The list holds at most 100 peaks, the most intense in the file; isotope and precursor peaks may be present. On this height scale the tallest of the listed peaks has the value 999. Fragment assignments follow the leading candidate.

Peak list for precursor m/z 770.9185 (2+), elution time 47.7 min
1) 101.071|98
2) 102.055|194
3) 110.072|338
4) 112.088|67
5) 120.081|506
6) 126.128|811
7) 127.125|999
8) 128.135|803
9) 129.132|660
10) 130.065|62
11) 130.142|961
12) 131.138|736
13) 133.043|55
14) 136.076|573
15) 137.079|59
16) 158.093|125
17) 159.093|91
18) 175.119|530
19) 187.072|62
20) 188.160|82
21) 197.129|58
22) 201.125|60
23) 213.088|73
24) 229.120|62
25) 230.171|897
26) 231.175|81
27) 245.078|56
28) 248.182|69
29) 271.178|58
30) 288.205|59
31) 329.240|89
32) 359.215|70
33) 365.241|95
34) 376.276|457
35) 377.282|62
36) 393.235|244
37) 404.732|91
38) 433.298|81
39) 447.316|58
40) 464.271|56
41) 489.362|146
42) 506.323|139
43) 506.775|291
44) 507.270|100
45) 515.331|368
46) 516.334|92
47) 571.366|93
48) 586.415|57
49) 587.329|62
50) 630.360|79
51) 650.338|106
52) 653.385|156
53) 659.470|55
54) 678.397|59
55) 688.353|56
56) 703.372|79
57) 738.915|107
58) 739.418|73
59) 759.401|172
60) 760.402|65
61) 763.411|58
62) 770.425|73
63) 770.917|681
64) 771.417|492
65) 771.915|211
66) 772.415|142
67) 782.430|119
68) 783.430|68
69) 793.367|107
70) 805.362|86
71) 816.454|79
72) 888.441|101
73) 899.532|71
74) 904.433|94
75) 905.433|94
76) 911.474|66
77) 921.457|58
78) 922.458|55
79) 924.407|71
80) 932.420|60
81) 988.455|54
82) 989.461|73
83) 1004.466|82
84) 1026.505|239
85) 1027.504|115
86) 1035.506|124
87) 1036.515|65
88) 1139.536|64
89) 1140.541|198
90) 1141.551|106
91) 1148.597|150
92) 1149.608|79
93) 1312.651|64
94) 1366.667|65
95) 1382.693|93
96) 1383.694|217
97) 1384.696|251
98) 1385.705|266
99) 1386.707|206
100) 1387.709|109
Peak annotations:
m/z 175.119: y1 +R
m/z 288.205: y2 +L
m/z 515.331: y4 +NL
m/z 630.360: y5 +D
m/z 759.401: y6 +E
m/z 888.441: y7 +E
m/z 1035.506: y8 +F
m/z 1148.597: y9 +L
m/z 393.235: b1 +[TMT6plex]-Y
m/z 506.323: b2 +L
m/z 653.385: b3 +F
m/z 782.430: b4 +E
m/z 911.474: b5 +E
m/z 1026.505: b6 +D
m/z 1140.541: b7 +N
m/z 158.093: y1-NH3
m/z 271.178: y2-NH3
m/z 365.241: a1
m/z 770.917: parent++
m/z 102.055: imm. E
m/z 112.088: imm. R-NH3
m/z 120.081: imm. F
m/z 136.076: imm. Y
m/z 230.171: tag ion
m/z 126.128: reporter
m/z 127.125: reporter
m/z 128.135: reporter
m/z 129.132: reporter
m/z 130.142: reporter
m/z 131.138: reporter
m/z 137.079: imm. Y isotope
m/z 231.175: tag ion isotope
m/z 516.334: y4 isotope
m/z 760.402: y6 isotope
m/z 771.417: parent++ isotope
m/z 771.915: parent++ 2nd isotope
m/z 772.415: parent++ 3rd isotope
m/z 783.430: b4 isotope
m/z 1027.504: b6 isotope
m/z 1036.515: y8 isotope
m/z 1141.551: b7 isotope
m/z 1149.608: y9 isotope
ID: [TMT6plex]-YLFEEDNLLR
Assignment confidence: secure, 99%
Not ruled out: none found
Modifications: a TMT 6/10/11-plex tag on the N-terminus
From protein: Matrilin-2 (MATN2, O00339)
Residues: 884-893
Protein's organism: Homo sapiens
Neutral mass: 1539.822 Da
Order not shown by the fragments: none

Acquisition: Source organism: Homo sapiens. Recorded for this sample: run type: fraction series; material: synovial tissue; mixed groups: rheumatoid arthritis pools and osteoarthritis pools; extract: high pH reversed-phase peptide fraction. Protease: trypsin. Data were collected with HCD fragmentation on Q Exactive.